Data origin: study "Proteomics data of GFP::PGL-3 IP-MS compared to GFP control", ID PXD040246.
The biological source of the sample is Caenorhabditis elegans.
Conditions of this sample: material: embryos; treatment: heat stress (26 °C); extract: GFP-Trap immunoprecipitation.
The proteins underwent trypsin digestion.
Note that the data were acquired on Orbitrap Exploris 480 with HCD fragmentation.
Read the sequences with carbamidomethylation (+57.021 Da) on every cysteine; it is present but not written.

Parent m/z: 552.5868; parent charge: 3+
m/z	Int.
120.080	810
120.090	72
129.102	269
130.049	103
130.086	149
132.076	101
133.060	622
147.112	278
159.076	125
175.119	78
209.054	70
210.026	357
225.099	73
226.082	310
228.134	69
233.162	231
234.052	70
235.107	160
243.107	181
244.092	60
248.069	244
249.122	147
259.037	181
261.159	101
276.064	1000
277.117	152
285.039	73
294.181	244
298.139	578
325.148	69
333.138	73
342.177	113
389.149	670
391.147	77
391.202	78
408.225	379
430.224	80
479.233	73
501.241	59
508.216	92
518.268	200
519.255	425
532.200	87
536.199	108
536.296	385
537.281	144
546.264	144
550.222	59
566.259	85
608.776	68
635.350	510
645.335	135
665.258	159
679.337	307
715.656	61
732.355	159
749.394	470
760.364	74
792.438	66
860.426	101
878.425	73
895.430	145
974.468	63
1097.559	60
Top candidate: DCLFENQNVQNFK, near certain
PTMs: only the fixed ones; Formula: C71H106N20O24S; Calculated monoisotopic mass: 1654.7410 Da; Precursor error: -1.4 ppm; Intensity explained: 58%; Bond coverage: 8 of 12; Organism: Caenorhabditis elegans; Observed mass: 1654.739 Da; Residues the ladder does not order: D1-C2, F4-E5, N6-Q7, V9-Q10
Identified fragments: 120.080 -> immonium F | 129.102 -> y1-H2O | 130.086 -> y1-NH3 | 147.112 -> y1 | 226.082 -> internal-EN-H2O | 228.134 -> internal-VQ | 233.162 -> internal-LF-CO | 243.107 -> internal-NQ | 244.092 -> internal-EN | 248.069 -> a2 | 249.122 -> internal-FE-CO | 261.159 -> internal-LF | 276.064 -> b2 | 277.117 -> internal-FE | 294.181 -> y2 | 342.177 -> internal-QNV | 389.149 -> b3 | 391.202 -> y3-NH3 | 408.225 -> y3 | 518.268 -> y4-H2O | 519.255 -> y4-NH3 | 635.350 -> y5 | 665.258 -> b5 | 749.394 -> y6 | 860.426 -> y7-NH3 | 974.468 -> y8-NH3